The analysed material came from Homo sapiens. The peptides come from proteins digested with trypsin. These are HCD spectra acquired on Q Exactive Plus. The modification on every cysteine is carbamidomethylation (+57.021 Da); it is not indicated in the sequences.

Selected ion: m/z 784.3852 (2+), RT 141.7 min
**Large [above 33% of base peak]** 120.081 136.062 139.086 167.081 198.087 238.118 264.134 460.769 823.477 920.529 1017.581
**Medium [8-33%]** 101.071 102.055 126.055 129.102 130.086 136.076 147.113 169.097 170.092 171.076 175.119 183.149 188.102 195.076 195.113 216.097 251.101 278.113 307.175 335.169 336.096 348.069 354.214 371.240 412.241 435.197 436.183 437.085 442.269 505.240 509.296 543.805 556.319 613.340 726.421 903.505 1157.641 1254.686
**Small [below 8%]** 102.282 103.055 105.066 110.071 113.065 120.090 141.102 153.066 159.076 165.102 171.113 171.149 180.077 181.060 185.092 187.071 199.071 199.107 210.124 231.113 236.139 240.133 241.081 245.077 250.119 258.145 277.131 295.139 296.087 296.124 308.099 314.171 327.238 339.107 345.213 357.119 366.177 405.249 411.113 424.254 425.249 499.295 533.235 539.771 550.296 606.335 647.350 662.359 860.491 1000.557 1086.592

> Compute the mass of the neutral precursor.
Result 1566.756 Da; calc: (m/z − 1.00728) × 2.

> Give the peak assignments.
823.48 (y9) | 920.53 (y10) | 1017.58 (y11) | 460.77 (y10++) | 198.09 (b2-H2O) | 167.08 (internal SP-H2O) | 613.34 (y7) | 509.30 (y11++) | 175.12 (y1) | 216.10 (b2) | 101.07 (a1) | 169.10 (internal PA) | 1254.69 (y14-H3PO4) | 543.81 (y12-H3PO4++) | 371.24 (y3) | 556.32 (y6) | 412.24 (y9++) | 354.21 (y3-NH3) | 188.10 (a2) | 1157.64 (y13-H3PO4) | 336.10 (internal PAS(ph)) | 195.11 (internal PP) | 726.42 (y8) | 903.51 (y10-NH3) | 141.10 (internal PA-CO) | 1086.59 (y12-H3PO4) | 199.07 (b2-NH3) | 296.12 (b3-NH3) | 499.30 (y5) | 295.14 (b3-H2O) | 185.09 (internal SP) | 425.25 (y4-NH3) | 171.11 (internal LG) | 405.25 (internal PPPL) | 366.18 (b4-H2O) | 1000.56 (y11-NH3)

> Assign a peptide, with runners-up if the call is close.
QSPAS(ph)PPPLGGGAPVR
Chance of being right: 99%

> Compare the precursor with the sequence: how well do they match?
The calculated m/z is 784.3851, so the error is +0.2 ppm.

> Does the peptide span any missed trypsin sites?
The peptide contains none.